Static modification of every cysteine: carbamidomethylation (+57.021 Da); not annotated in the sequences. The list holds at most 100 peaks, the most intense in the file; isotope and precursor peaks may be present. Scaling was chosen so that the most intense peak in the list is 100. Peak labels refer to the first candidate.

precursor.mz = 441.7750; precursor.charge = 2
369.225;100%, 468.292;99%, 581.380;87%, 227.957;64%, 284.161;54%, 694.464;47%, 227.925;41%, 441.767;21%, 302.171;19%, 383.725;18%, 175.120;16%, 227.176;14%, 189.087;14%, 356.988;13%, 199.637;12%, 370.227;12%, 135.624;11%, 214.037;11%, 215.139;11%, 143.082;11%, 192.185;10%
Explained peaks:
  175.120 y1
  189.087 b2
  215.139 int TL
  227.176 int LL
  284.161 b3-18
  302.171 b3
  369.225 y3
  370.227 y3 iso1
  468.292 y4
  581.380 y5
  694.464 y6
Candidate: STLLVPPR
Posterior probability: 99%
Modifications: none; Formula: C40H71N11O11; Theoretical neutral mass: 881.5335 Da; Precursor mass error: +2.3 ppm; Precursor neutral mass: 881.535 Da; Stretches of unproven order: S1-T2

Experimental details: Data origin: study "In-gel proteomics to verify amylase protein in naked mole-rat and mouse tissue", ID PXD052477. The study covers Mus musculus and Heterocephalus glaber. Sample details: extract: in-gel tryptic digest. The proteins were cleaved with trypsin. The fragmentation method was HCD, and the measurements were made on Orbitrap Exploris 480.